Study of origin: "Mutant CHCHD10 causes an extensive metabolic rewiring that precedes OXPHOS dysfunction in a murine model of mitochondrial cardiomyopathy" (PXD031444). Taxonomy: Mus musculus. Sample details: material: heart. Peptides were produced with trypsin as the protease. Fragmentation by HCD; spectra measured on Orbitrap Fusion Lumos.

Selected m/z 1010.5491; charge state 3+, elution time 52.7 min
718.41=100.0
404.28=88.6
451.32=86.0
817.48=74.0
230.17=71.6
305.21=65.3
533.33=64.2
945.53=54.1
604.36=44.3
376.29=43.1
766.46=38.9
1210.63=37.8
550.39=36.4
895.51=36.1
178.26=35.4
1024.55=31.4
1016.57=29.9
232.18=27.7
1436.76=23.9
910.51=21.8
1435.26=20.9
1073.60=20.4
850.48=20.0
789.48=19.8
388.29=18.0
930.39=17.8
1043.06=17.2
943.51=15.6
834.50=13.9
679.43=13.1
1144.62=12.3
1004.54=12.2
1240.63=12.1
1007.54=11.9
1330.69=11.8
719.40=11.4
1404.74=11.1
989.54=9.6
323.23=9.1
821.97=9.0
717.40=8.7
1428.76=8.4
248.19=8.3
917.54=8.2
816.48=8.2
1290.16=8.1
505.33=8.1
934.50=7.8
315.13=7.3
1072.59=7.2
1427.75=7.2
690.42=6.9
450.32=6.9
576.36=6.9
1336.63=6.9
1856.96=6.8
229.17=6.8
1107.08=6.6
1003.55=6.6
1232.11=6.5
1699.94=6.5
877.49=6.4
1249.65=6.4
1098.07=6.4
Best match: [TMTpro]-VEANVQAGAGEGK[TMTpro]WEESEVK[TMTpro] [almost certain]
Theoretical neutral mass: 3028.6287 Da
Mass error: -1.1 ppm
Intensity explained: 76%
Bond coverage: 18 of 19
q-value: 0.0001
Protein: AHNAK nucleoprotein (Ahnak, E9Q616)
Position in protein: 5460-5479
Species: Mus musculus
Observed mass: 3028.625 Da
Order not shown by the fragments: G10-E11
Peaks accounted for:
305.21 → whole tag
315.13 → EAN internal
376.29 → a1+
404.28 → b1+
451.32 → y1+
505.33 → a2+
533.33 → b2+
550.39 → y2+
576.36 → a3+
604.36 → b3+
679.43 → y3+
690.42 → a4+
718.41 → b4+
766.46 → y4+
789.48 → a5+
817.48 → b5+
821.97 → y8++
850.48 → y9++
877.49 → y5-H2O+
895.51 → y5+
910.51 → b13++
917.54 → a6+
943.51 → y11++
945.53 → b6+
1003.55 → b14++
1004.54 → precursor-H2O+++
1007.54 → y13++
1016.57 → b7+
1024.55 → y6+
1043.06 → y14++
1073.60 → b8+
1098.07 → y15-H2O++
1107.08 → y15++
1144.62 → b9+
1210.63 → y7+
1232.11 → b18-NH3++
1240.63 → b18++
1290.16 → b19++
1330.69 → b11+
1699.94 → y9+